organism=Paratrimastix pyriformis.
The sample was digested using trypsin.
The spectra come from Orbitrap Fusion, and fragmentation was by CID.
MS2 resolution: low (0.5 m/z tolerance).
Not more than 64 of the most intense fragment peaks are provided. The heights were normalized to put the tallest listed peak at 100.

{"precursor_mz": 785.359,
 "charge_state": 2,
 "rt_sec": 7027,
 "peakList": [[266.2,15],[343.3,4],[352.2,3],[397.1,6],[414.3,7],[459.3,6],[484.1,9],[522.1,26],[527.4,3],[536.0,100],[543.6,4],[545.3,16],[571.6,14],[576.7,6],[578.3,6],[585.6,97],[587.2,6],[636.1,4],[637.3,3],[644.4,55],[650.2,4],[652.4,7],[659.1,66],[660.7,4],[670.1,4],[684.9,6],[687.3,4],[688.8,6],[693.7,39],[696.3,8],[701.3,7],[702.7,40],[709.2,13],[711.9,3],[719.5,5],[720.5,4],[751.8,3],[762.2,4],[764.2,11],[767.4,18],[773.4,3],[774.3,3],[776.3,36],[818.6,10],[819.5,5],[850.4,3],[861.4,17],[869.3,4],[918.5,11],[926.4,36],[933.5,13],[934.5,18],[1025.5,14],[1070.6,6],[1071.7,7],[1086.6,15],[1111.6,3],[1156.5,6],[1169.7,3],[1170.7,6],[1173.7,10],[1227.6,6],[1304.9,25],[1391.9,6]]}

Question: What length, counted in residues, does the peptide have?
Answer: 13 residues in total.

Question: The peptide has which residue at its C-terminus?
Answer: Cysteine, i.e. C.

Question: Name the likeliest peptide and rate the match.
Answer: (tmt)-IAMVGC(cam)GPASMSC(cam), 0.99

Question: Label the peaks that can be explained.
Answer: 266.2 -> y(2), 343.3 -> b(1), 397.1 -> y(3), 414.3 -> b(2), 484.1 -> y(4), 527.4 -> b(3)-H2O, 545.3 -> b(3), 644.4 -> b(4), 652.4 -> y(6), 701.3 -> b(5), 709.2 -> y(7), 776.3 -> precursor-H2O²⁺, 861.4 -> b(6), 869.3 -> y(8), 918.5 -> b(7), 926.4 -> y(9), 1025.5 -> y(10), 1086.6 -> b(9), 1156.5 -> y(11), 1173.7 -> b(10), 1227.6 -> y(12), 1304.9 -> b(11), 1391.9 -> b(12)

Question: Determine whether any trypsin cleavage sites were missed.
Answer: There are none.

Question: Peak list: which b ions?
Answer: b1, b2, b3, b4, b5, b6, b7, b9, b10, b11 and b12.

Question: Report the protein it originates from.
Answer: dihydropyrimidine dehydrogenase (NADP(+)) (PAPYR_2780, A0ABQ8UP25), residues 185 to 197.

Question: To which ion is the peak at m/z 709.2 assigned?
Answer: mz=709.2; ion=y(7); description=the last 7 residues (GPASMSC), charge 1+